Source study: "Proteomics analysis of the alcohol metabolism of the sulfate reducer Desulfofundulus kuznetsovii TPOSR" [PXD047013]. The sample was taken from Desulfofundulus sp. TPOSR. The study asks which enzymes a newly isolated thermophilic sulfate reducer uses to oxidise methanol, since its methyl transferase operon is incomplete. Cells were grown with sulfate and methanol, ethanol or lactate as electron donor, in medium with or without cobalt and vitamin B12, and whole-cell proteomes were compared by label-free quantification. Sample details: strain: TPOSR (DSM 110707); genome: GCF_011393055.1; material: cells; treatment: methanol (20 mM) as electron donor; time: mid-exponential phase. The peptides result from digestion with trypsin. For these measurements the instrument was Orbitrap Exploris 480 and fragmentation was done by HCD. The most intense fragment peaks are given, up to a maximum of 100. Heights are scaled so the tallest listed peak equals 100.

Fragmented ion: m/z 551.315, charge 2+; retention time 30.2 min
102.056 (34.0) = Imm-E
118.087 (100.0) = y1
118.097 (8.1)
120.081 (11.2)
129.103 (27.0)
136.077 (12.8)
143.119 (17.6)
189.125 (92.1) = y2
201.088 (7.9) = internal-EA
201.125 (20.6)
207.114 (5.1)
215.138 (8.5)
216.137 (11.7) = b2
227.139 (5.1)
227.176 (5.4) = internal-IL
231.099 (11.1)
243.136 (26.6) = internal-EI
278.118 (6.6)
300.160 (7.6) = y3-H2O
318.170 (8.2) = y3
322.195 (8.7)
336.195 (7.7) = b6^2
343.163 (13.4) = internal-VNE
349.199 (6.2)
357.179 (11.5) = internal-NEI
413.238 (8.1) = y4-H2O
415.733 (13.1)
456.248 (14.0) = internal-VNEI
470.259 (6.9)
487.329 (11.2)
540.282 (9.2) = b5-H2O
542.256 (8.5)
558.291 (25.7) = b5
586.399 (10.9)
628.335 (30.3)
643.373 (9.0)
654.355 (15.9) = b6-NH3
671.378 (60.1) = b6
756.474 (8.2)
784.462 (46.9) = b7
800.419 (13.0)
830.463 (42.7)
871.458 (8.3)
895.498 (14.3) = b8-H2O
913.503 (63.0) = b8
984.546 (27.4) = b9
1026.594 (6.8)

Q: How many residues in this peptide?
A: 10 residues in total.

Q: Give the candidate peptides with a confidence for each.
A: {"SKVNEILEAV": "confident, 99%"}

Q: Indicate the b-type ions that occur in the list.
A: b2, b5, b6, b7, b8 and b9.

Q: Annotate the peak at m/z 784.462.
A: That peak, m/z 784.462, is b7: the first 7 residues (SKVNEIL), charge 1+.

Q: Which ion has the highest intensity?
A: The identity of the m/z 118.087 peak is y1: the last residue (V), charge 1+.